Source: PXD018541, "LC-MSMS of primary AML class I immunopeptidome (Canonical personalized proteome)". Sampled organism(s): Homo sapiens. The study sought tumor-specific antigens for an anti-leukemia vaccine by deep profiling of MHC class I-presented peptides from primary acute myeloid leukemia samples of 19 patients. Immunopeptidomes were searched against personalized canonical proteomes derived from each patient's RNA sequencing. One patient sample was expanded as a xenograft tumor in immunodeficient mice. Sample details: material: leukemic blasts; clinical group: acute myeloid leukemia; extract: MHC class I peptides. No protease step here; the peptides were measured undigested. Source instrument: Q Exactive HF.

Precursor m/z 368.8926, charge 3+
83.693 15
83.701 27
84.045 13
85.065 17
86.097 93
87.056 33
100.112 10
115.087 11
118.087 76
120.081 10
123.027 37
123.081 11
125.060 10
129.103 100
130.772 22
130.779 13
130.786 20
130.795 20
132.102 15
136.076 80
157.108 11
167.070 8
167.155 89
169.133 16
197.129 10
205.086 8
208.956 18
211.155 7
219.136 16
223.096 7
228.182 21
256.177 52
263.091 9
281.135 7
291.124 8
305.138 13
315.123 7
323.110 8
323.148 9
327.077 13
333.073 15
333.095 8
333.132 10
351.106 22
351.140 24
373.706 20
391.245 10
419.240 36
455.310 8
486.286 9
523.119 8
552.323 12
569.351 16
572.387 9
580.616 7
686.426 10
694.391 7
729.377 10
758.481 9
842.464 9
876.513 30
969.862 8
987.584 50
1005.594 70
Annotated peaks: 118.087 [y1 +V], 572.387 [y5], 686.426 [y6 +N], 256.177 [b2 +RV], 419.240 [b3 +Y], 373.706 [b6++ +NGR], 987.584 [b8 +LK], 120.081 [b2-NH3++], 729.377 [b6-NH3], 842.464 [b7-NH3], 228.182 [a2], 391.245 [a3], 455.310 [int. GRLK], 86.097 [imm. L/I], 87.056 [imm. N], 136.076 [imm. Y]
Assignment: RVYNGRLKV, 99%
Modified residues: none; Precursor error: -0.4 ppm; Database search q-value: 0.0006; From protein: Cilia- and flagella-associated protein 298 (CFAP298, P57076); Position in protein: 33-41; Taxon: Homo sapiens; Observed mass: 1103.656 Da; Order not shown by the fragments: R1-V2, G5-R6, L7-K8